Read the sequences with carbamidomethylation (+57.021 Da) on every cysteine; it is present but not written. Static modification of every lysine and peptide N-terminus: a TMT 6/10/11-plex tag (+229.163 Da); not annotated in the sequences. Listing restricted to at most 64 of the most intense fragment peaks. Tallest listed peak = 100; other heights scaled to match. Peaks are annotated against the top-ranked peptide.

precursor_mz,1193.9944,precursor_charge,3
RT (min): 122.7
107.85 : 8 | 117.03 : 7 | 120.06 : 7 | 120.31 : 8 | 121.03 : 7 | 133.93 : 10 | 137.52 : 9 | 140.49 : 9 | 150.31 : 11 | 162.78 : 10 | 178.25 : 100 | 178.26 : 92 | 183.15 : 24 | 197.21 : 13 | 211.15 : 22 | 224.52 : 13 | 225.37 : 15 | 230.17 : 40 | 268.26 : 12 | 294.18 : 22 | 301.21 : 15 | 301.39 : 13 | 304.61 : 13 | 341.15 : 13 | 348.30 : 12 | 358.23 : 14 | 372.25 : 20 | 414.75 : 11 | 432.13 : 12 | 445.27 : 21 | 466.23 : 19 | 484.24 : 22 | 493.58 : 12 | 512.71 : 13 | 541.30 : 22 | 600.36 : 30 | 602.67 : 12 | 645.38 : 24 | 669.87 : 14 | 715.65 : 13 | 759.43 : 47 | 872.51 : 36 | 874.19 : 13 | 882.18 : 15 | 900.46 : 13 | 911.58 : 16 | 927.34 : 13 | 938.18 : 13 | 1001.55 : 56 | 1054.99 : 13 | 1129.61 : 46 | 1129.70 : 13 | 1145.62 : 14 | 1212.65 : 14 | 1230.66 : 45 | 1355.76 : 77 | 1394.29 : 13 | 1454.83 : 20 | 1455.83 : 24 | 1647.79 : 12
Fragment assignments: 1145.62 is y10+, 1355.76 is y12+ +PL, 1454.83 is y13+ +V, 358.23 is b1+ +Q, 445.27 is b2+ +S, 645.38 is b4+ +LS, 759.43 is b5+ +N, 872.51 is b6+ +L, 1001.55 is b7+ +E, 1129.61 is b8+ +Q, 1230.66 is b9+ +T, 669.87 is y12-NH3++, 1212.65 is b9-H2O+, 484.24 is PLGTD internal, 230.17 is cleaved tag, 1455.83 is y13+ 13C
Top hit: QSLSNLEQTPITTPLGTDVPLSQIAEVTIER
Match confidence: highly likely, 90%
PTMs: only the fixed ones | Share of listed intensity explained: 40% | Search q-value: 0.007 | Organism: Desulfitobacterium hafniense

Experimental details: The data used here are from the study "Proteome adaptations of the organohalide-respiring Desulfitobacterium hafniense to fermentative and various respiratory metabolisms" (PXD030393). In terms of species, the sample is from Desulfitobacterium hafniense DCB-2. Conditions of this sample: strain: DCB-2; material: cells; extract: OFF-Gel peptide fraction; fraction: 01. Proteins were cut into peptides with trypsin. The measurements used Orbitrap Fusion Lumos as the mass spectrometer and HCD for fragmentation.